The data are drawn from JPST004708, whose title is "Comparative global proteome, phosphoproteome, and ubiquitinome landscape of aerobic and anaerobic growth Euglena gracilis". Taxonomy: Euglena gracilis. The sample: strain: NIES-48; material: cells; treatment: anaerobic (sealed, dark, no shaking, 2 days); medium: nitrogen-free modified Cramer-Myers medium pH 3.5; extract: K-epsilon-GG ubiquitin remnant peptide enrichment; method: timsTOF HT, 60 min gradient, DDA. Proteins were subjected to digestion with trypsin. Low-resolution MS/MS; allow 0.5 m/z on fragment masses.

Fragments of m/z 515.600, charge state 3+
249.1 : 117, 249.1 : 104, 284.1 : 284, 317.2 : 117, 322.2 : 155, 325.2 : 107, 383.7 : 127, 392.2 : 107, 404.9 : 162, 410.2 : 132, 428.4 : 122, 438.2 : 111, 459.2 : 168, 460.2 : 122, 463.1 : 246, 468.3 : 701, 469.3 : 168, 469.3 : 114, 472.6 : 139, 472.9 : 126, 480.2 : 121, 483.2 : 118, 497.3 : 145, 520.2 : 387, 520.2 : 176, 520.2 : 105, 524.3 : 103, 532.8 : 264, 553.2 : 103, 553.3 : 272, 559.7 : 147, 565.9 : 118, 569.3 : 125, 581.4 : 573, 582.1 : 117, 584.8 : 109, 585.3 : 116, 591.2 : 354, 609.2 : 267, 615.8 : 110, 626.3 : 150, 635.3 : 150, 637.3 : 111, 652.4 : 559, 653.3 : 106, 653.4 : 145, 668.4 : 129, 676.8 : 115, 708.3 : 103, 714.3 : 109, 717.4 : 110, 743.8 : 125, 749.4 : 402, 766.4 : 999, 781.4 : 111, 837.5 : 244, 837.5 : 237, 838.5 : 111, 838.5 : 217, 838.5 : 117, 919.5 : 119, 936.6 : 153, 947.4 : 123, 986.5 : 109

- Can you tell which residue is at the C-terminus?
  K = lysine.

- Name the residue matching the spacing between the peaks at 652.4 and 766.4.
  The gap comes to 114.0. The residue that fits is asparagine (N), residue mass 114.0.

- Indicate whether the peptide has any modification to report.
  Yes. Modification entry: oxidation on M4.

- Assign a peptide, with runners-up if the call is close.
  1) EFGM(ox)GAVANALALHK: very high

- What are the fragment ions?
  284.1 [y2+]; 468.3 [y4+]; 581.4 [y5+]; 652.4 [y6+]; 766.4 [y7+]; 383.7 [y7++]; 837.5 [y8+]; 936.6 [y9+]; 532.8 [y11++]; 609.2 [b6+]; 708.3 [b7+]; 749.4 [y7-NH3+]; 463.1 [b4-H2O+]; 520.2 [b5-H2O+]; 591.2 [b6-H2O+]; 249.1 [a2+]; 635.3 [y6-NH3+ or y13++]; 469.3 [y4+ isotope]; 653.3 [y6+ isotope]

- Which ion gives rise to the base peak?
  The signal at m/z 766.4 is annotated y7+: the last 7 residues (NALALHK), charge 1+.

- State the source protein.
  transketolase (A6YAZ5), residues 571 to 585 (other genes whose proteins hold it: 1).

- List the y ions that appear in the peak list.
  y2, y4, y5, y6, y7, y8, y9 and y11.

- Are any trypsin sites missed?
  Zero missed sites.